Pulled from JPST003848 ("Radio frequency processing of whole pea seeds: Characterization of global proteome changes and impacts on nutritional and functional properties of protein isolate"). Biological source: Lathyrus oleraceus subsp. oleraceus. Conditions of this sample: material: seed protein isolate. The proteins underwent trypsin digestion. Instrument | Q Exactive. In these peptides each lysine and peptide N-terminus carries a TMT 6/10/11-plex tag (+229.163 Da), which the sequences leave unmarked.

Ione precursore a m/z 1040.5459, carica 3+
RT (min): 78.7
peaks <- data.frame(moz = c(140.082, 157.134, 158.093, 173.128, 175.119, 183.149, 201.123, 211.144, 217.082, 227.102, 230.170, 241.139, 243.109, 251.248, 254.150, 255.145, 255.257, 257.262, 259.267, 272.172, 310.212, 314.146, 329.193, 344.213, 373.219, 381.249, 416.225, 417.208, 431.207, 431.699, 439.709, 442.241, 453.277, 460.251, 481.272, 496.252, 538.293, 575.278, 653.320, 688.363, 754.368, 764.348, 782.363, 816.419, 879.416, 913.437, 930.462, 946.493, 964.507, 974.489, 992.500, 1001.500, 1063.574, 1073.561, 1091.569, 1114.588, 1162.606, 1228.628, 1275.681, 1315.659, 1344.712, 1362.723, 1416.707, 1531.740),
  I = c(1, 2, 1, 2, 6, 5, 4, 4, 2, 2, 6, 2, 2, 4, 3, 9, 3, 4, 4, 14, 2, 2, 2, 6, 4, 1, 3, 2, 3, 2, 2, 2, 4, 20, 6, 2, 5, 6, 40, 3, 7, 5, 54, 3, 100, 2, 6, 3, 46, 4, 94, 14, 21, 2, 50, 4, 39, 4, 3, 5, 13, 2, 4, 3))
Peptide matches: {"NHGDEPLVAISLLDTSNIANQLDSTPR": "99%"}
PTMs: only the fixed ones | Monoisotopic mass: 3118.6098 Da | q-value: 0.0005 | Peptide ends: one end was not made by the enzyme | Residues the ladder does not order: none
Fragment annotation: 879.416 (b6) | 992.500 (b7) | 782.363 (b5) | 1091.569 (b8) | 964.507 (a7) | 653.320 (b4) | 1162.606 (b9) | 1063.574 (a8) | 460.251 (y4) | 272.172 (y2) | 1001.500 (y9) | 1344.712 (b11-H2O) | 255.145 (y2-NH3) | 754.368 (a5) | 230.170 (whole tag) | 175.119 (y1) | 344.213 (b1) | 930.462 (y8) | 481.272 (b2) | 575.278 (y5) | 538.293 (b3) | 764.348 (b5-H2O) | 1315.659 (y12) | 183.149 (PL-CO internal) | 453.277 (a2) | 211.144 (PL internal) | 1416.707 (y13) | 373.219 (y3) | 974.489 (b7-H2O) | 1114.588 (y10) | 1228.628 (y11) | 201.123 (IS internal) | 431.207 (b6-H2O++) | 1531.740 (y14) | 946.493 (b16++) | 1275.681 (b10) | 688.363 (y6) | 816.419 (y7) | 227.102 (EP internal) | 217.082 (DT internal) | 431.699 (b6-NH3++) | 1362.723 (b11) | 173.128 (IS-CO internal) | 310.212 (PLV internal) | 1073.561 (b8-H2O) | 243.109 (NQ internal) | 442.241 (y4-H2O) | 913.437 (y8-NH3) | 314.146 (ANQ internal) | 241.139 (b2++) | 158.093 (y1-NH3) | 381.249 (PLVA internal)